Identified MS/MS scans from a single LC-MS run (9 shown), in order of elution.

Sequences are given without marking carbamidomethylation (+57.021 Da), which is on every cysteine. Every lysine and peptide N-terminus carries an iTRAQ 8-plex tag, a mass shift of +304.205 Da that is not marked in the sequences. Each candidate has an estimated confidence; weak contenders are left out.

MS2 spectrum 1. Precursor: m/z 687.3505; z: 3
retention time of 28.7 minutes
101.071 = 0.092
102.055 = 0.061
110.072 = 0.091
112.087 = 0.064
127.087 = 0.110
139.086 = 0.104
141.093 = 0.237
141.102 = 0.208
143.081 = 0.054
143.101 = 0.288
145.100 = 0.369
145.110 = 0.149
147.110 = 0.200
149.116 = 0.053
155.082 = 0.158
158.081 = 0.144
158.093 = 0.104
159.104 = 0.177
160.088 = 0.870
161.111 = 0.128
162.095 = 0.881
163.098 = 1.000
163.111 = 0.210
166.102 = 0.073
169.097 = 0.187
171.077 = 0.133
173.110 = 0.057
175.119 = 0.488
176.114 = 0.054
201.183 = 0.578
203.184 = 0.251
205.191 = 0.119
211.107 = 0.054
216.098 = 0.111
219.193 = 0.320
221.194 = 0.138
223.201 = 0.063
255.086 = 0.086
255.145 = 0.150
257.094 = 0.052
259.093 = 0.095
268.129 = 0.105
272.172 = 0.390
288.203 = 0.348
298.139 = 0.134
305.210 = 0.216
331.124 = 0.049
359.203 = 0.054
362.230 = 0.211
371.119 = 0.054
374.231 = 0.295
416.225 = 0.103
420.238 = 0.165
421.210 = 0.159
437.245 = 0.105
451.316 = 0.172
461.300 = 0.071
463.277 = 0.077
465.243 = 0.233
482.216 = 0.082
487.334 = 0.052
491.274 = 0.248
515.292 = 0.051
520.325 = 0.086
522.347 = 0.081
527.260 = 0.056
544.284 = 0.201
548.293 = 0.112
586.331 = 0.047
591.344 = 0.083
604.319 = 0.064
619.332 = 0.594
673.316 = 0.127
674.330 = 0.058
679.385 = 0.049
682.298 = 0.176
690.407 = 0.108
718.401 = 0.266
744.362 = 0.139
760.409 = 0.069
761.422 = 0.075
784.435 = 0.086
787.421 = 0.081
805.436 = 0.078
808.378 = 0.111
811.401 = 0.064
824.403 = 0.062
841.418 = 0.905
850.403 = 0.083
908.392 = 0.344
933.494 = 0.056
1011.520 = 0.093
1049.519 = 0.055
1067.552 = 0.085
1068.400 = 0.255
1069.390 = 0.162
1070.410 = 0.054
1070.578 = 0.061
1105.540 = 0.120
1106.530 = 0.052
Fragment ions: 175.12 y1, 272.17 y2, 359.20 y3, 416.23 y4, 544.28 y5, 673.32 y6, 744.36 y7, 841.42 y8, 421.21 y8²⁺, 1011.52 y10, 362.23 b1, 491.27 b2, 619.33 b3, 718.40 b4, 805.44 b5, 933.49 b6, 1105.54 b8, 158.09 y1-NH3, 255.15 y2-NH3, 527.26 y5-NH3, 787.42 b5-H2O, 463.28 a2, 591.34 a3, 690.41 a4, 298.14 internal PAE, 331.12 internal SQN(deam), 101.07 Imm-Q, 102.06 Imm-E, 112.09 Imm-R-NH3, 305.21 cleaved tag
Peptide candidates: {"GEQVSQN(deam)GLPAEQGSPR as its M+1 isotope": "good, 90%"}
Mods: deamidation on N7 | Bonds covered: 16 of 16 | From protein: Spectrin beta chain, non-erythrocytic 1 (SPTBN1, Q01082) | Order not fixed by the main ion series: none

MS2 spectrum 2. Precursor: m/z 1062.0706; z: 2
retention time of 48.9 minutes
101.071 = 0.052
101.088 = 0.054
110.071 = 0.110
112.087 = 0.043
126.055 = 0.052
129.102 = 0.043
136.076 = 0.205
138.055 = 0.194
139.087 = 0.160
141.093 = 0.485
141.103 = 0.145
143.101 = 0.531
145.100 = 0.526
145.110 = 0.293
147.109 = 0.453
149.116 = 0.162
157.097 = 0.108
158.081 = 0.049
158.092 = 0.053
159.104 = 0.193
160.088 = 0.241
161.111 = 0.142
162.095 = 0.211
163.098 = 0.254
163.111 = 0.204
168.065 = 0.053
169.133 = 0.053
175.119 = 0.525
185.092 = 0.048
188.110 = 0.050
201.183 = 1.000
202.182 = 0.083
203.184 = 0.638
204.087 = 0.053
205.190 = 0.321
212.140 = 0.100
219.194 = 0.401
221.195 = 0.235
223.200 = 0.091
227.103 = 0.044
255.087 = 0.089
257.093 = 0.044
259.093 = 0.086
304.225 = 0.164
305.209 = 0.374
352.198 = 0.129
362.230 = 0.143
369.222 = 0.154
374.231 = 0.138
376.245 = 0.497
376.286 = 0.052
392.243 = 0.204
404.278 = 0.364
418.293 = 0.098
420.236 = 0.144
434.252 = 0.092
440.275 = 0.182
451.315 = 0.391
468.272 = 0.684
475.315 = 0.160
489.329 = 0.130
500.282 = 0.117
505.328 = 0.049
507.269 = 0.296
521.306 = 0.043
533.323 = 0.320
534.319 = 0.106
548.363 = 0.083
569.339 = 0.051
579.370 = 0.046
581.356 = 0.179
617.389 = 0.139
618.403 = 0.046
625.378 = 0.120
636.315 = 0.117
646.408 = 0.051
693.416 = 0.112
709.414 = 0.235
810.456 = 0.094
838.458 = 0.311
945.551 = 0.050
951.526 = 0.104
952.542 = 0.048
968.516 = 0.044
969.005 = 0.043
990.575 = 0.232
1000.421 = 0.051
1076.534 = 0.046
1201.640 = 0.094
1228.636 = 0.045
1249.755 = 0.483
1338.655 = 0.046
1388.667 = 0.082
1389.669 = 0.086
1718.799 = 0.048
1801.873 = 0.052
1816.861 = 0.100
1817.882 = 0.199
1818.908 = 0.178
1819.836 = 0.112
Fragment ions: 451.32 y1, 579.37 y2, 693.42 y3, 468.27 b1, 581.36 b2, 709.41 b3, 838.46 b4, 1228.64 b7, 440.28 a1, 810.46 a4, 101.07 Imm-Q, 136.08 Imm-Y, 305.21 cleaved tag
Peptide candidates: {"YLQEIYNSNNQK as its M+1 isotope": "good, 90%"}
Mods: only the fixed ones | Bonds covered: 8 of 11 | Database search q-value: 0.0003 | From protein: Fibrinogen gamma chain (FGG, P02679) | Order not fixed by the main ion series: I5-N7, S8-N9

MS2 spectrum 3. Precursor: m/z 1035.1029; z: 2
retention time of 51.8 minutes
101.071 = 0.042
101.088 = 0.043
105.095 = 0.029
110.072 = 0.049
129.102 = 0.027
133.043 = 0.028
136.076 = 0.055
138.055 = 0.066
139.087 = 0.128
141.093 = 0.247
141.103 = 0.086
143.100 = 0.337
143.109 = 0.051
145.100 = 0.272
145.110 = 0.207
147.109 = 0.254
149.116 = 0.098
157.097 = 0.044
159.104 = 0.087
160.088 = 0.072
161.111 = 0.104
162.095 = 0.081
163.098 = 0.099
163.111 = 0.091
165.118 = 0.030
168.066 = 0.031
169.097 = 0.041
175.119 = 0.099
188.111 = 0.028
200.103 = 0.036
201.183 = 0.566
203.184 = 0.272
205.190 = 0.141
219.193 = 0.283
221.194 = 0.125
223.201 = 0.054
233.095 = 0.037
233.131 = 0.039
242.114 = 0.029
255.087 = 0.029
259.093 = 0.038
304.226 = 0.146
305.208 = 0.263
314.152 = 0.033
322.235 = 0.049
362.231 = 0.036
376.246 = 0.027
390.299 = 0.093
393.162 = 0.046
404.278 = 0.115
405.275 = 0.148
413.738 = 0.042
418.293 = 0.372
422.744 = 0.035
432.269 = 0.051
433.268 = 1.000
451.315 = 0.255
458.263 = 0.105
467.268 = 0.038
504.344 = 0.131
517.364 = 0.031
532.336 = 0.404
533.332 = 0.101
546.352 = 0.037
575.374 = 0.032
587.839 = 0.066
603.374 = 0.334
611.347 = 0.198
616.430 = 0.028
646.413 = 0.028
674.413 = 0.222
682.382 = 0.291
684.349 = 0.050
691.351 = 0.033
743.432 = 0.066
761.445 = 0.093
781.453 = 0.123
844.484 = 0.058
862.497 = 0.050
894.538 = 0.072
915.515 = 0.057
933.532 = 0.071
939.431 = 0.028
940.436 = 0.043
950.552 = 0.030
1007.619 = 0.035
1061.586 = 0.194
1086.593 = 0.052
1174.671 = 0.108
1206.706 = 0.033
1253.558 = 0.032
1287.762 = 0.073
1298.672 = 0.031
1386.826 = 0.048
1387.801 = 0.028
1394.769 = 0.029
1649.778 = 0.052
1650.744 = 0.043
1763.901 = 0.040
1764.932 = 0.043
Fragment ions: 451.32 y1, 611.35 y2, 682.38 y3, 781.45 y4, 894.54 y5, 1007.62 y6, 1206.71 y8, 433.27 b1, 532.34 b2, 603.37 b3, 674.41 b4, 761.45 b5, 862.50 b6, 933.53 b7, 1061.59 b8, 1174.67 b9, 1287.76 b10, 1386.83 b11, 743.43 b5-H2O, 844.48 b6-H2O, 915.52 b7-H2O, 405.28 a1, 504.34 a2, 575.37 a3, 646.41 a4, 101.07 Imm-Q, 133.04 Imm-C(cam)
Peptide candidates: {"QVAASTAQLLVACK as its M+1 isotope": "firm, 99%"}
Mods: only the fixed ones | Bonds covered: 13 of 13 | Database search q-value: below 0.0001 | Order not fixed by the main ion series: none

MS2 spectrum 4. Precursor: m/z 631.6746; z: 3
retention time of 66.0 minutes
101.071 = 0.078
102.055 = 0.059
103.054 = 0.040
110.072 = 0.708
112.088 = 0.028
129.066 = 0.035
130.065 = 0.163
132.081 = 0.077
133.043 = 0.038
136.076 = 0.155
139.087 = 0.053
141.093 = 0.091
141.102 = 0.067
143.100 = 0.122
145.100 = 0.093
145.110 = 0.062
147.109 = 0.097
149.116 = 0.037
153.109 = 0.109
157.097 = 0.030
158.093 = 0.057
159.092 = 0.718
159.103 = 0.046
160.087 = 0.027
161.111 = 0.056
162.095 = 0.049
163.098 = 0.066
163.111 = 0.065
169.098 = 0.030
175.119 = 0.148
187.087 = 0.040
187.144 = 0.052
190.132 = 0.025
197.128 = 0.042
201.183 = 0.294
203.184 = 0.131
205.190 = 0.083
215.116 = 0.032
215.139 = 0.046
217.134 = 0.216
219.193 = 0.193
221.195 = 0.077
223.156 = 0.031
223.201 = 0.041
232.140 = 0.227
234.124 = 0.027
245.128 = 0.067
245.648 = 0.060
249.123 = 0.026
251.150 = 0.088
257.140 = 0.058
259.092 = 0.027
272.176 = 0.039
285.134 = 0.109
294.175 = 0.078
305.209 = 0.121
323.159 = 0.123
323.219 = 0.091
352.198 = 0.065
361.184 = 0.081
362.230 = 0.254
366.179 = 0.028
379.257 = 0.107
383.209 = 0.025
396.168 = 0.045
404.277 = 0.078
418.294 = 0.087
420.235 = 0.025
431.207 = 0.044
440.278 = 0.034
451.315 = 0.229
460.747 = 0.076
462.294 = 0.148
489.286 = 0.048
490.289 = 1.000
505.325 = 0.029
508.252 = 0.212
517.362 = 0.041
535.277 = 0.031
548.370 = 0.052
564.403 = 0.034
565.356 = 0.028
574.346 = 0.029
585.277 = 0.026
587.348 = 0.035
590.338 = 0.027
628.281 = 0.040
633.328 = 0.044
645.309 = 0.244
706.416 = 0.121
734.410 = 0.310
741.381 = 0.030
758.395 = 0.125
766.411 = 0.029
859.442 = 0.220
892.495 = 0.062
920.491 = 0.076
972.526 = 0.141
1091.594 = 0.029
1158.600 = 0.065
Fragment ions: 175.12 y1, 232.14 y2, 361.18 y3, 508.25 y4, 645.31 y5, 323.16 y5²⁺, 758.40 y6, 859.44 y7, 972.53 y8, 1158.60 y9, 362.23 b1, 490.29 b2, 587.35 b3, 734.41 b4, 920.49 b5, 158.09 y1-NH3, 215.12 y2-NH3, 628.28 y5-NH3, 462.29 a2, 706.42 a4, 892.50 a5, 187.14 internal LT-CO, 197.13 internal LT-H2O, 215.14 internal LT, 217.13 internal PF-CO, 223.16 internal LH-CO, 245.13 internal PF, 251.15 internal LH, 257.14 internal HF-CO, 285.13 internal HF, 352.20 internal TLH, 431.21 internal PFW, 101.07 Imm-Q, 102.06 Imm-E, 110.07 Imm-H, 112.09 Imm-R-NH3, 159.09 Imm-W
Peptide candidates: {"GQPFWLTLHFEGR as its M+1 isotope": "firm, 99%"}
Mods: only the fixed ones | Bonds covered: 12 of 12 | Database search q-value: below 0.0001 | From protein: Protein-glutamine gamma-glutamyltransferase 2 (TGM2, P21980) | Order not fixed by the main ion series: none

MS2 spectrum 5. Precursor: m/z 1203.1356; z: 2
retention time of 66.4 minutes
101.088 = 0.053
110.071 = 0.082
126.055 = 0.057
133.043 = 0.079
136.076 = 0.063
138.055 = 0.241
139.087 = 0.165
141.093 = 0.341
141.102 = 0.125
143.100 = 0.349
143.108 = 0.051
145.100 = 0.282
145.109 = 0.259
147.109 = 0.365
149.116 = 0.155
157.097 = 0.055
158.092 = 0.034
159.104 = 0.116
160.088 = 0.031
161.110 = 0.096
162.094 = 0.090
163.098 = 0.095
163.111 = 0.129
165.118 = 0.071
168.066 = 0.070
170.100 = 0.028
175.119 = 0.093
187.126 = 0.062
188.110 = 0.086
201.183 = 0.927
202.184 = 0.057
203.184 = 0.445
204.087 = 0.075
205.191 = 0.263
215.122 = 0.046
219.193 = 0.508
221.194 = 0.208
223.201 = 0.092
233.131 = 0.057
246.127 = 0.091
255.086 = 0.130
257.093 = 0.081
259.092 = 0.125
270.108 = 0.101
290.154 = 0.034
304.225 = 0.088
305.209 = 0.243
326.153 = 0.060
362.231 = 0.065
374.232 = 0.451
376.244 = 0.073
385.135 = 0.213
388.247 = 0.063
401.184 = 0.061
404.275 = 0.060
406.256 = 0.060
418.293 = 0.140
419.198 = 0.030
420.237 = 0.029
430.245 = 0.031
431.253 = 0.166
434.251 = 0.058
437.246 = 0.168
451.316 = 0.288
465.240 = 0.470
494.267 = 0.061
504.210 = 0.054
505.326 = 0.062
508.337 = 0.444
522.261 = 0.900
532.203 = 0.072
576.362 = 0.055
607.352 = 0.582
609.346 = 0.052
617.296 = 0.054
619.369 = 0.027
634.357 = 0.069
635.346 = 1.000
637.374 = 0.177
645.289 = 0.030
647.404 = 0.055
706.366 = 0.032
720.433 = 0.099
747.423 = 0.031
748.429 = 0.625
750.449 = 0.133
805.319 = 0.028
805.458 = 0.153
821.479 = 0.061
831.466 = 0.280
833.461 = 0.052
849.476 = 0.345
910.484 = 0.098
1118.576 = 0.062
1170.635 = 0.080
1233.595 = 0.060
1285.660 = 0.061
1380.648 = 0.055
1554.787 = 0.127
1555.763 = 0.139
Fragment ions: 451.32 y1, 508.34 y2, 637.37 y3, 910.48 y5, 1170.64 y7, 1285.66 y8, 1554.79 y11, 465.24 b1, 522.26 b2, 635.35 b3, 748.43 b4, 849.48 b5, 1118.58 b8, 1233.60 b9, 619.37 y3-H2O, 831.47 b5-H2O, 437.25 a1, 494.27 a2, 607.35 a3, 720.43 a4, 821.48 a5, 270.11 internal PGD, 385.14 internal PGDD, 532.20 internal PGDDF, 645.29 internal PGDDFL, 133.04 Imm-C(cam), 305.21 cleaved tag
Peptide candidates: {"CGILTPGDDFLCLEGK as its M+2 isotope": "firm, 99%"}
Mods: only the fixed ones | Bonds covered: 11 of 15 | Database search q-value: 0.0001 | From protein: Plasma membrane calcium-transporting ATPase 4 (ATP2B4, P23634) | Order not fixed by the main ion series: P6-D8, F10-L11, C12-L13

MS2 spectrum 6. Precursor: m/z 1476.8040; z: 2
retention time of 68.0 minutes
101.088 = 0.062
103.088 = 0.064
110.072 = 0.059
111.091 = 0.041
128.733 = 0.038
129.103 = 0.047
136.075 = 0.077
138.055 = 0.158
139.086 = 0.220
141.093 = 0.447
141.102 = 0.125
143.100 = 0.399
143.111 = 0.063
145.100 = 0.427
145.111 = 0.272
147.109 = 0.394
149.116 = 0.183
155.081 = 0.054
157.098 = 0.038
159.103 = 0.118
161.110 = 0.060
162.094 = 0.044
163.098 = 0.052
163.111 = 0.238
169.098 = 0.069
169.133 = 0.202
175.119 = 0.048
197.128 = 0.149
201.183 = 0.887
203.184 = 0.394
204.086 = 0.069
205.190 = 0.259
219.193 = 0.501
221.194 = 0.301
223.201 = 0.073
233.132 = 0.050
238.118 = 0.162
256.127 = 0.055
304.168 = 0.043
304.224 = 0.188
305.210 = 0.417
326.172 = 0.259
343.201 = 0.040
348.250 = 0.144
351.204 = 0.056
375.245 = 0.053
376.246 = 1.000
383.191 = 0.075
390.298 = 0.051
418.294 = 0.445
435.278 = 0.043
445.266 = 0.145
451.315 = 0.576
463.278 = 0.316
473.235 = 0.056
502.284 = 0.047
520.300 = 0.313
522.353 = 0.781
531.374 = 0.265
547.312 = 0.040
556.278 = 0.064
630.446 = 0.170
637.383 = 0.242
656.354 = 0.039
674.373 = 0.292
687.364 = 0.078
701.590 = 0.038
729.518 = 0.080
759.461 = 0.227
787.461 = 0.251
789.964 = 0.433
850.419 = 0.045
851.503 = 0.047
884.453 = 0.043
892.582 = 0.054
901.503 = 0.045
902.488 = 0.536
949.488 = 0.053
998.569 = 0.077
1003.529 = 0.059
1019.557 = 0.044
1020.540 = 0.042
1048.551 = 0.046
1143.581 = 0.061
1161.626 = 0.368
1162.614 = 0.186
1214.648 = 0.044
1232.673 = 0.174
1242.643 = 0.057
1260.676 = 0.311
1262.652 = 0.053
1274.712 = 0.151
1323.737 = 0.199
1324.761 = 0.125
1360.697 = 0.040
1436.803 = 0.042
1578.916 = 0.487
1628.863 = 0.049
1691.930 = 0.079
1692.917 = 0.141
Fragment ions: 451.32 y1, 522.35 y2, 637.38 y3, 851.50 y5, 998.57 y6, 1323.74 y9, 1436.80 y10, 1691.93 y13, 376.25 b1, 463.28 b2, 520.30 b3, 674.37 b5, 787.46 b6, 902.49 b7, 1003.53 b8, 1161.63 b10, 1260.68 b11, 1628.86 b15, 445.27 b2-H2O, 502.28 b3-H2O, 656.35 b5-H2O, 1143.58 b10-H2O, 1242.64 b11-H2O, 348.25 a1, 435.28 a2, 759.46 a6, 1232.67 a11, 238.12 internal PAS-H2O, 256.13 internal PAS, 383.19 internal PGLN(deam), 473.24 internal PVEF, 687.36 internal PVEFTI, 305.21 cleaved tag
Peptide candidates: {"ASGPGLN(deam)TTGVPASLPVEFTIDAK as its M+1 isotope": "good, 90%"}
Mods: deamidation on N7 | Bonds covered: 16 of 23 | From protein: Filamin-A (FLNA, P21333) | Order not fixed by the main ion series: P4-G5, T9-G10, P12-S14, P16-E18, T20-I21

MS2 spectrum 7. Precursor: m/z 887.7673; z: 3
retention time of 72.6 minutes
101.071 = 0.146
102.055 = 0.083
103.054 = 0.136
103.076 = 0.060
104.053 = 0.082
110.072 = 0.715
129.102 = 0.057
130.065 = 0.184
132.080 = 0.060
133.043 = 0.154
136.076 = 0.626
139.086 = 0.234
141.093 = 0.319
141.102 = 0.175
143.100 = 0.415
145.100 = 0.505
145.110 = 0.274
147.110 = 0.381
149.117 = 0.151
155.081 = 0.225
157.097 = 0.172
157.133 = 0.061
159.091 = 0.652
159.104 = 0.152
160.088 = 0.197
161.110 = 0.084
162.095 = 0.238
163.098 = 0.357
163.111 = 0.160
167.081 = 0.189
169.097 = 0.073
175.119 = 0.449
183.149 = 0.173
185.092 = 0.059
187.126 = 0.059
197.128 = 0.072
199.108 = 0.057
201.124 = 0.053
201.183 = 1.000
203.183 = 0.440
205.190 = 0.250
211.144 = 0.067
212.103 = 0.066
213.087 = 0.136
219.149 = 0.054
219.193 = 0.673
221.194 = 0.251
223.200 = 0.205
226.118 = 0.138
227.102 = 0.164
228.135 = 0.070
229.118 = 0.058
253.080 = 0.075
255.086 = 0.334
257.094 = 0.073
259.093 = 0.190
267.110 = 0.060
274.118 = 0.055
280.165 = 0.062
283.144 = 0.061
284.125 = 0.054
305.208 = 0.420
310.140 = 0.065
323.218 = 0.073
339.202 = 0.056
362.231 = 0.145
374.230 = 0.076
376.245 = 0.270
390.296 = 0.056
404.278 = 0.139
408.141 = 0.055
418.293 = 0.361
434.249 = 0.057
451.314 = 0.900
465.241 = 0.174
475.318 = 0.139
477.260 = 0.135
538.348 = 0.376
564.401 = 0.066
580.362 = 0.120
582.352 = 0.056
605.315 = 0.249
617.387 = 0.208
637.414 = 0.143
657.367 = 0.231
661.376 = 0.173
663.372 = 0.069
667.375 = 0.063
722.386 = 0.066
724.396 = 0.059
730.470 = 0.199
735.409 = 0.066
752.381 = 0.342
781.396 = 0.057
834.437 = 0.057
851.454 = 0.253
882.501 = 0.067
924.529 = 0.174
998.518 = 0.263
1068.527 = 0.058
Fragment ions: 451.31 y1, 538.35 y2, 637.41 y3, 882.50 y5, 362.23 b1, 477.26 b2, 605.32 b3, 752.38 b4, 851.45 b5, 998.52 b6, 834.44 b5-NH3, 408.14 internal YED, 101.07 Imm-Q, 102.06 Imm-E, 104.05 Imm-M, 136.08 Imm-Y, 159.09 Imm-W
Peptide candidates: {"GDQFVFYEDWGENMVSK as its M+2 isotope": "good, 95%"}
Mods: only the fixed ones | Bonds covered: 10 of 16 | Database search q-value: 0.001 | From protein: Acylamino-acid-releasing enzyme (APEH, P13798) | Order not fixed by the main ion series: Y7-E12, N13-M14

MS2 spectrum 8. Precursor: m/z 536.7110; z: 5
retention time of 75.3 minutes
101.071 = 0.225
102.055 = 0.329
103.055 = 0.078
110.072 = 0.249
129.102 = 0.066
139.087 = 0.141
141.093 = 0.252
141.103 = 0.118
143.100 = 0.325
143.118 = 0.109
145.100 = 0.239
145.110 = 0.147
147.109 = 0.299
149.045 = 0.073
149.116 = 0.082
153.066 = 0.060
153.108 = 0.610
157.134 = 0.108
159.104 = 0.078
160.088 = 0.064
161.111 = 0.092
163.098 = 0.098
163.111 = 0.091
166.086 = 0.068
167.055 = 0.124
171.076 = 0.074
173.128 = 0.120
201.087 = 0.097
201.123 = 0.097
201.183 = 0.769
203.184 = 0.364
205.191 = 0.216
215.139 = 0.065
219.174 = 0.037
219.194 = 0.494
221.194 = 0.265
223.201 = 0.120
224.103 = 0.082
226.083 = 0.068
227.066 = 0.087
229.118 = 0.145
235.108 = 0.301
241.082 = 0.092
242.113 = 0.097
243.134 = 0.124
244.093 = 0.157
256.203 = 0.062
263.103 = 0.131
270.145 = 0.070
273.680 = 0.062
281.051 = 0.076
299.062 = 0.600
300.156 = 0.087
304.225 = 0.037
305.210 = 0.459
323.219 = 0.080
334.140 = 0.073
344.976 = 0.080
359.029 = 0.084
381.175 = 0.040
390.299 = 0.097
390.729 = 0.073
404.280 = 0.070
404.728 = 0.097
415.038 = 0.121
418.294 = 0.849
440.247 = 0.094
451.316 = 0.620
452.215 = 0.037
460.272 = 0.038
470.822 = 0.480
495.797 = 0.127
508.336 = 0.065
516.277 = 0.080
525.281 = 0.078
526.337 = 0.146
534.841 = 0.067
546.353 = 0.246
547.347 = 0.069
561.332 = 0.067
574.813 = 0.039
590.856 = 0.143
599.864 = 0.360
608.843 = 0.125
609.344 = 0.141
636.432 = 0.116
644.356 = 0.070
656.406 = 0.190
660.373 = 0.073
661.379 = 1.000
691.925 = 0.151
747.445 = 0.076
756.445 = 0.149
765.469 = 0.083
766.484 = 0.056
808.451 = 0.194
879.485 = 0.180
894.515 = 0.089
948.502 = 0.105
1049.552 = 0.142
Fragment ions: 451.32 y1, 470.82 y3²⁺, 599.86 y5²⁺, 656.41 y6²⁺, 691.93 y7²⁺, 756.45 y8²⁺, 418.29 b1, 546.35 b2, 661.38 b3, 808.45 b4, 879.49 b5, 526.34 y4-H2O²⁺, 590.86 y5-H2O²⁺, 747.45 y8-H2O²⁺, 644.36 b3-NH3, 948.50 b6-H2O, 1049.55 b7-H2O, 390.30 a1, 300.16 internal VEA, 334.14 internal DFA, 101.07 Imm-Q, 102.06 Imm-E, 305.21 cleaved tag
Peptide candidates: {"LQDFASTVEALEEGKK as its M+2 isotope": "firm, 99%"}
Mods: only the fixed ones | Bonds covered: 11 of 15 | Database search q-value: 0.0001 | From protein: Myosin-11 (MYH11, P35749) | Order not fixed by the main ion series: S6-V8, G14-K15

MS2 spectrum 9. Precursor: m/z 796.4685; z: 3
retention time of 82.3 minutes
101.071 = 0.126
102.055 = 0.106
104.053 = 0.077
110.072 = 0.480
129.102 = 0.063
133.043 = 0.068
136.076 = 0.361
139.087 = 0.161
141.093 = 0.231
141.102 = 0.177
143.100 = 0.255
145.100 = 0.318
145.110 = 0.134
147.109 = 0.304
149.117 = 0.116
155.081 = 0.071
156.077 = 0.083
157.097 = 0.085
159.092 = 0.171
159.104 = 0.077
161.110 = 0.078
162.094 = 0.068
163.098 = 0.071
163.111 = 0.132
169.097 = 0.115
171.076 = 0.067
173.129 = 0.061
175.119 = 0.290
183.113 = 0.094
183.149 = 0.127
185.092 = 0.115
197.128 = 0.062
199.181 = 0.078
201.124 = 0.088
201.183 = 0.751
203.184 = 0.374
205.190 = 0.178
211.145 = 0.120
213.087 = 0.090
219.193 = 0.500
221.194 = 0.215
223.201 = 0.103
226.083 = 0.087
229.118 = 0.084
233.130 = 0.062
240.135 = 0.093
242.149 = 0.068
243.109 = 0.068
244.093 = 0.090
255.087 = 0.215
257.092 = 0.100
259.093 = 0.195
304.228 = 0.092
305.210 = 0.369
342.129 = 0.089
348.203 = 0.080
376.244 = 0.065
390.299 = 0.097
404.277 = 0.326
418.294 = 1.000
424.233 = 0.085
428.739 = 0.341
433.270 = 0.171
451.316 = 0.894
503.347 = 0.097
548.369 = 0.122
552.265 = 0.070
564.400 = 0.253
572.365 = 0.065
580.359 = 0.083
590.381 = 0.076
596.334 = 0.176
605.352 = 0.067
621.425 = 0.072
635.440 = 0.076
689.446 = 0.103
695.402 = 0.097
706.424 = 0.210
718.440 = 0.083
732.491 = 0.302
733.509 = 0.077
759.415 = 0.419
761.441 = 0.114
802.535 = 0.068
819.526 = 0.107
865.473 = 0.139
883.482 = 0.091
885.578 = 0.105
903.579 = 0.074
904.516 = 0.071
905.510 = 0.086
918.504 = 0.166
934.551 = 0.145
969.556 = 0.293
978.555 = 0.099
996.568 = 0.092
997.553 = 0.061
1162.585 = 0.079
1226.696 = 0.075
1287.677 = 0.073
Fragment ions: 451.32 y1, 564.40 y2, 635.44 y3, 732.49 y4, 819.53 y5, 934.55 y6, 418.29 b1, 759.42 b4, 969.56 b6, 1226.70 b9, 390.30 a1, 342.13 internal PED, 552.27 internal PEDPL, 102.06 Imm-E, 305.21 cleaved tag
Peptide candidates: {"LPEDPLLSGLLDSPALK as its M+1 isotope": "firm, 99%"}
Mods: only the fixed ones | Bonds covered: 10 of 16 | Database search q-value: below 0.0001 | From protein: Fatty acid synthase (FASN, P49327) | Order not fixed by the main ion series: P2-D4, P5-L6, L7-G9

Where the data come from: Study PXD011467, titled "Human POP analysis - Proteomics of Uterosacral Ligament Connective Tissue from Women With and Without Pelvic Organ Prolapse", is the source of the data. This sample is of Homo sapiens origin. The protease used was trypsin. Instrument | Q Exactive.